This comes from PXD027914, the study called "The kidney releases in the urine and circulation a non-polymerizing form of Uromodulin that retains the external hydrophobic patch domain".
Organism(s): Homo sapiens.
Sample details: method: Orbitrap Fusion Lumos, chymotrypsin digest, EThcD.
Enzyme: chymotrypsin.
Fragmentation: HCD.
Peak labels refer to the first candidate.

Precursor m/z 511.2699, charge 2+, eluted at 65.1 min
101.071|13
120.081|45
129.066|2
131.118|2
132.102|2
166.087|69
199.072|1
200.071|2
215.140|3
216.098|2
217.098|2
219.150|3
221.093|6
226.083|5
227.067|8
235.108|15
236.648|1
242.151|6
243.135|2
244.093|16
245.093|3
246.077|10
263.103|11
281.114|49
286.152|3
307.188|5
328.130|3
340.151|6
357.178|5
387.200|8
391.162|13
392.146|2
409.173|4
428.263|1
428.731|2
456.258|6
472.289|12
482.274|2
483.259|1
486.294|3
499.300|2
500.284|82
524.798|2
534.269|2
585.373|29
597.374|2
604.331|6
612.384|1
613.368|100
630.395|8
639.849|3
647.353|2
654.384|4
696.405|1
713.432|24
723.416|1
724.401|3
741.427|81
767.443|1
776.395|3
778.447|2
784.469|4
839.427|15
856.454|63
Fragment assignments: 613.368 b5; 500.284 b4; 741.427 b6; 166.087 y1; 856.454 b7; 281.114 y2; 120.081 immonium F; 585.373 a5; 713.432 a6; 244.093 QD internal; 839.427 b7-17; 101.071 immonium Q; 391.162 y3-18; 472.289 a4; 263.103 y2-18; 387.200 b3; 242.151 LQ internal; 357.178 LQD internal; 307.188 b5^2+; 409.173 y3; 215.140 TL internal; 724.401 b6-17; 286.152 b2; 428.731 b7^2+; 392.146 y3-17; 482.274 b4-18; 216.098 QD-28 internal; 483.259 b4-17; 723.416 b6-18
Call: RETLLQDF, almost certain, 99%
Modifications: none
Formula: C45H72N12O15
Calculated monoisotopic mass: 1020.5240 Da
Intensity explained: 84%
Cleavages seen: 6 of 7
Protein: Protein AMBP (AMBP, P02760)
Residues the ladder does not order: R1-E2